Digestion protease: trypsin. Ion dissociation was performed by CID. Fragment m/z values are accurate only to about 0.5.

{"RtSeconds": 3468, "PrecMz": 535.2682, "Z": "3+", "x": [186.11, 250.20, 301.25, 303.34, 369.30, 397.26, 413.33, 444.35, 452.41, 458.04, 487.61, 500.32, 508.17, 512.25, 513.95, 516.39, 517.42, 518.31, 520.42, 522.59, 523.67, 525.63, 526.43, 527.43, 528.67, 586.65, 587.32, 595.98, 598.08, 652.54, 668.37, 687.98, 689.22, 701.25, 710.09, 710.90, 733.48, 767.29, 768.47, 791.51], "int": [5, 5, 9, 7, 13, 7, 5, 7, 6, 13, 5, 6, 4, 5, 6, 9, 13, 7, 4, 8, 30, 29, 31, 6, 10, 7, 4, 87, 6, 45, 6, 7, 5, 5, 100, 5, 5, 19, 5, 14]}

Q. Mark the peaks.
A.
* 186.11 = b2
* 301.25 = b3
* 303.34 = y2
* 397.26 = b4-NH3
* 452.41 = y8 2+
* 516.39 = y4-NH3
* 595.98 = y11 2+
* 652.54 = y12 2+
* 701.25 = b7
* 710.09 = y13 2+
* 733.48 = y6
* 767.29 = y14 2+

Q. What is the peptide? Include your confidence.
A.
1. ANDLESAGITVDDKR	0.99

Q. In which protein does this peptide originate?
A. Spectrin beta chain, brain 4 (A0A8W8I7X5), residues 2389 to 2403.

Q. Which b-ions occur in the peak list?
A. b2, b3 and b7.

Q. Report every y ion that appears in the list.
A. y2, y6, y8, y11, y12, y13 and y14.